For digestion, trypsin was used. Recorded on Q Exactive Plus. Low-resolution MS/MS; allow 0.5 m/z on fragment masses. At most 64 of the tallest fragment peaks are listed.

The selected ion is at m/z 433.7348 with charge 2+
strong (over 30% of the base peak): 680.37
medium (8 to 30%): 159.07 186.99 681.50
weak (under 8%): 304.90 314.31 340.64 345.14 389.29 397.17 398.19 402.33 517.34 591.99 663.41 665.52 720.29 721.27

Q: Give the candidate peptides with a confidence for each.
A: SVYELQK [confident, 99%]

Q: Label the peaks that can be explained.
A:
- 159.07: a2
- 186.99: b2
- 340.64: y5 2+
- 517.34: y4
- 680.37: y5
- 681.50: y5 13C
- 720.29: b6

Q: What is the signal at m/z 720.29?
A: That's b6 at m/z 720.29, in other words the first 6 residues (SVYELQ), charge 1+.